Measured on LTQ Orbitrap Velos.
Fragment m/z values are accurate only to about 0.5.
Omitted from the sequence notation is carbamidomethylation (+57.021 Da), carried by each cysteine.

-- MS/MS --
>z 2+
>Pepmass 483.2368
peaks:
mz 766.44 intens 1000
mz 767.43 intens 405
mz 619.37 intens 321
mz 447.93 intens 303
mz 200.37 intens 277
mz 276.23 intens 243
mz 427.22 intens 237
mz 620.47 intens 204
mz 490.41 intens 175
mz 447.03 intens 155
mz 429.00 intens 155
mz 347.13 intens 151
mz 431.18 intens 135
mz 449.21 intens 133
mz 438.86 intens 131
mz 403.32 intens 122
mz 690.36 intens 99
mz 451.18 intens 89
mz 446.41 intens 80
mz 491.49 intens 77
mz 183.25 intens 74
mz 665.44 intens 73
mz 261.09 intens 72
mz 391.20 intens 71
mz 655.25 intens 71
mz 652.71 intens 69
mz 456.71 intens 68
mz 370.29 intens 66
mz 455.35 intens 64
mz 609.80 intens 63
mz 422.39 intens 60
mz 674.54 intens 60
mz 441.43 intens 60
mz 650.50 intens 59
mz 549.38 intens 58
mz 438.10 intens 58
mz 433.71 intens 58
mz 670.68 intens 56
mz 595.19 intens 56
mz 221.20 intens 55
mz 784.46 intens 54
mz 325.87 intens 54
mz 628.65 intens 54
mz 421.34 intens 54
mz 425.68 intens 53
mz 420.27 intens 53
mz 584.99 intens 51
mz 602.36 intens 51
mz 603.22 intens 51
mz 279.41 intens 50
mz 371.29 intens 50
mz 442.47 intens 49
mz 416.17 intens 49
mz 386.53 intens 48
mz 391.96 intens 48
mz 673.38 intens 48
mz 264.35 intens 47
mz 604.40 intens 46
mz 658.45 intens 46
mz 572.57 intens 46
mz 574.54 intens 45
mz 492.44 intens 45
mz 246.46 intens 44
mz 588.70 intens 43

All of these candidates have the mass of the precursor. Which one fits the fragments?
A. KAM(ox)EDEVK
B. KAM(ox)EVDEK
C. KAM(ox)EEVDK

Pick B, KAM(ox)EVDEK. Counting the matched b and y ions gives 6 for A, 8 for B and 5 for C.

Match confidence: 0.95
Ion assignments: y6 = 766.44 | y6 iso1 = 767.43 | y5 = 619.37 | b2 = 200.37 | y2 = 276.23 | y4 = 490.41 | b3 = 347.13 | b6 = 690.36 | y4 iso1 = 491.49 | b2-17 = 183.25 | y3 = 391.20 | y5-17 = 602.36 | b6-17 = 673.38